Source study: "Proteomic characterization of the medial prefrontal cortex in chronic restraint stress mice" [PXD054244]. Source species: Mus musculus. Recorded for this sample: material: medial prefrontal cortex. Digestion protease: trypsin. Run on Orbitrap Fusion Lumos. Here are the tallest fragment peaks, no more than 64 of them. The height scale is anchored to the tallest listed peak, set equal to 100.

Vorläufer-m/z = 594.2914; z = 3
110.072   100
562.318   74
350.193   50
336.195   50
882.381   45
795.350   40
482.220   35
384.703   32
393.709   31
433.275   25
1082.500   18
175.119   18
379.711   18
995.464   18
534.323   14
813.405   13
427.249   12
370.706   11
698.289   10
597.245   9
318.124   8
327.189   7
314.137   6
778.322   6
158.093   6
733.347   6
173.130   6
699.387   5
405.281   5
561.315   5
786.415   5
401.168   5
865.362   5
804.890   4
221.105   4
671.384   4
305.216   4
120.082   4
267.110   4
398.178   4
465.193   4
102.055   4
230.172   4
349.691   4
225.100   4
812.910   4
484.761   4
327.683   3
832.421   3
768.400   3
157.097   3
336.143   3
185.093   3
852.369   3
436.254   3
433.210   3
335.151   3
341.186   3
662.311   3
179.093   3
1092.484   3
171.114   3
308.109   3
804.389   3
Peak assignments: 175.119 is y(1) +R; 335.151 is y(2) +C[Carbamidomethyl]; 482.220 is y(3) +F; 597.245 is y(4) +D; 698.289 is y(5) +T; 795.350 is y(6) +P; 398.178 is y(6)^2+; 882.381 is y(7) +S; 995.464 is y(8) +I; 1082.500 is y(9) +S; 433.275 is b(1) +[TMTpro]-Q; 562.318 is b(2) +E; 350.193 is b(3)^2+ +H; 786.415 is b(4) +S; 393.709 is b(4)^2+; 158.093 is y(1)-NH3; 318.124 is y(2)-NH3; 465.193 is y(3)-NH3; 778.322 is y(6)-NH3; 865.362 is y(7)-NH3; 341.186 is b(3)-H2O^2+; 768.400 is b(4)-H2O; 384.703 is b(4)-H2O^2+; 484.761 is b(6)-H2O^2+; 405.281 is a(1); 534.323 is a(2); 671.384 is a(3); 157.097 is internal SP-CO; 185.093 is internal SP; 225.100 is internal HS; 267.110 is internal EH; 308.109 is internal FC[Carbamidomethyl]; 314.137 is internal PTD; 401.168 is internal SPTD; 102.055 is E immonium; 110.072 is H immonium; 120.082 is F immonium; 305.216 is tag ion
Call: [TMTpro]-QEHSISPTDFC[Carbamidomethyl]R
Probability correct: 90%
Mods: a TMTpro tag on the N-terminus and carbamidomethylation on C11 | Elemental formula: C69[13C]7H118N20[15N]2O25S | Calculated mass: 1779.8535 Da | Intensity explained: 77% | Cleavages seen: 11 of 11 | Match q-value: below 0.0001 | Species: Mus musculus | Observed mass: 1779.852 Da